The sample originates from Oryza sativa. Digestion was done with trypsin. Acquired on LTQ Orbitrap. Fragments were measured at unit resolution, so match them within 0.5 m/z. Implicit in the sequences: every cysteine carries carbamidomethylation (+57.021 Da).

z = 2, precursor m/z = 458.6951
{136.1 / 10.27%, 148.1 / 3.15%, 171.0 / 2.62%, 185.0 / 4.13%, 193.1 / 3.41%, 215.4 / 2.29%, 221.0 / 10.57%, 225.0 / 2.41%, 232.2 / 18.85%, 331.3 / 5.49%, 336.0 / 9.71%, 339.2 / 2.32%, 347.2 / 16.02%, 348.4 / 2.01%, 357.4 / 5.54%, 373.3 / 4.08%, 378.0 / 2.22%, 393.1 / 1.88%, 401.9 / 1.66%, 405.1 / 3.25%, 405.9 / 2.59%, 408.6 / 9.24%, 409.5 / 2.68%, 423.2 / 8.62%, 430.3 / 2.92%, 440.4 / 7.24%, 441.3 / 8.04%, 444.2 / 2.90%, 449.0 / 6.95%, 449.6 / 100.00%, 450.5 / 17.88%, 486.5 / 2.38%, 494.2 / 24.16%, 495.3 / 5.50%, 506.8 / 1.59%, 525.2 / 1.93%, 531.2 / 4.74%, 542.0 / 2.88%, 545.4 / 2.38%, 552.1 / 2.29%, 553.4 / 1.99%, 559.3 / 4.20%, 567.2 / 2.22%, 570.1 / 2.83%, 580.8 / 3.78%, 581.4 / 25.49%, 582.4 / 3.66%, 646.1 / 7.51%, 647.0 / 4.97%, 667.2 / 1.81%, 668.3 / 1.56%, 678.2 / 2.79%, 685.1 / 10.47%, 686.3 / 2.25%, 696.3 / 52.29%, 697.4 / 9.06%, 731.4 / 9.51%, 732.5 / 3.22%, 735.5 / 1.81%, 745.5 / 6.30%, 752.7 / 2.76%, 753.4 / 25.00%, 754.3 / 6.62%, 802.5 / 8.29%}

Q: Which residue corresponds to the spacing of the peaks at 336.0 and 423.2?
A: gap=87.2; residue=serine (S); residue mass=87.0

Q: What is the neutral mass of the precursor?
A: The neutral mass is 915.376 Da, from (m/z − 1.00728) × 2.

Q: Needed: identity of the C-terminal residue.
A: R (arginine).

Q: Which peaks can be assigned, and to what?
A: 449.6 (precursor-H2O²⁺), 696.3 (y6), 581.4 (y5), 753.4 (y7), 494.2 (y4), 232.2 (y2), 347.2 (y3), 221.0 (b2), 685.1 (b6), 336.0 (b3), 697.4 (y6 isotope), 423.2 (b4), 754.3 (y7 isotope), 495.3 (y4 isotope), 582.4 (y5 isotope), 193.1 (a2), 405.1 (b4-H2O), 570.1 (b5), 678.2 (y6-H2O), 686.3 (b6 isotope), 667.2 (b6-H2O)

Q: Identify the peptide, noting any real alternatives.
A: YGDSFDGR, 0.99

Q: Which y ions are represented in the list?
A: y2, y3, y4, y5, y6 and y7.

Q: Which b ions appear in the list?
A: b2, b3, b4, b5 and b6.

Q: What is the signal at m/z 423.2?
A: m/z: 423.2 | Ion: b4 | Description: the first 4 residues (YGDS), charge 1+

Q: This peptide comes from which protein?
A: Ferredoxin--NADP reductase, root isozyme, chloroplastic (Os03g0784700, P41345), residues 162 to 169; it is shared, with other genes numbering 1.